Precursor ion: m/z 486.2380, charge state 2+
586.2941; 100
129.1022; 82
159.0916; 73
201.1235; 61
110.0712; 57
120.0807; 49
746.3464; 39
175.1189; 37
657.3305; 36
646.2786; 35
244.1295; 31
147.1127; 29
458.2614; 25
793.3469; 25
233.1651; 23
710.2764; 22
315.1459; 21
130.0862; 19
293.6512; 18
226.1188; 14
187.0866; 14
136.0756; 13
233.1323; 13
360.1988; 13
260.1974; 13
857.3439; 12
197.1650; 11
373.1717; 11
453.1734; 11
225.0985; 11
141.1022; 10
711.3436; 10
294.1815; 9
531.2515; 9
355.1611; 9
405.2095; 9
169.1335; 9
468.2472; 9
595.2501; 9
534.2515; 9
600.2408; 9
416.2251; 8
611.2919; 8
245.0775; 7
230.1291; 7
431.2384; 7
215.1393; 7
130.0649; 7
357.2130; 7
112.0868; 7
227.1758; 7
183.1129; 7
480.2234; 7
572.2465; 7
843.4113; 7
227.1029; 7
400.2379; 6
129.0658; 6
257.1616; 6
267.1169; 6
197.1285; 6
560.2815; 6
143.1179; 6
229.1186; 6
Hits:
1) GAWAPEGQR (98%)
PTMs: none
Molecular formula: C42H62N14O13
Monoisotopic mass: 970.4621 Da
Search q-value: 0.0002
Source protein: Succinate--CoA ligase subunit alpha (GQ588_06380, A0A857DI40)
Measured neutral mass: 970.461 Da
Peptide ends: one end was not made by the enzyme
Stretches of unproven order: G1-A2, P5-E6, G7-Q8
Labelled peaks:
586.2941; 100 y_5
129.1022; 82 unknown
159.0916; 73 immonium W
201.1235; 61 unknown
110.0712; 57 unknown
120.0807; 49 unknown
746.3464; 39 unknown
175.1189; 37 y_1
657.3305; 36 y_6
646.2786; 35 unknown
244.1295; 31 unknown
147.1127; 29 unknown
458.2614; 25 unknown
793.3469; 25 unknown
233.1651; 23 unknown
710.2764; 22 unknown
315.1459; 21 b_3
130.0862; 19 unknown
293.6512; 18 y_5(2+)
226.1188; 14 unknown
187.0866; 14 unknown
136.0756; 13 unknown
233.1323; 13 unknown
360.1988; 13 y_3
260.1974; 13 unknown
857.3439; 12 unknown
197.1650; 11 unknown
373.1717; 11 unknown
453.1734; 11 unknown
225.0985; 11 unknown
141.1022; 10 unknown
711.3436; 10 unknown
294.1815; 9 unknown
531.2515; 9 unknown
355.1611; 9 APEG internal
405.2095; 9 unknown
169.1335; 9 unknown
468.2472; 9 unknown
595.2501; 9 unknown
534.2515; 9 unknown
600.2408; 9 unknown
416.2251; 8 unknown
611.2919; 8 unknown
245.0775; 7 unknown
230.1291; 7 unknown
431.2384; 7 unknown
215.1393; 7 unknown
130.0649; 7 unknown
357.2130; 7 unknown
112.0868; 7 immonium R-NH3
227.1758; 7 unknown
183.1129; 7 unknown
480.2234; 7 unknown
572.2465; 7 unknown
843.4113; 7 y_7
227.1029; 7 unknown
400.2379; 6 unknown
129.0658; 6 b_2
257.1616; 6 unknown
267.1169; 6 unknown
197.1285; 6 unknown
560.2815; 6 unknown
143.1179; 6 unknown
229.1186; 6 unknown

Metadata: Protease: trypsin. Spectra were recorded on Orbitrap Exploris 480 using HCD fragmentation.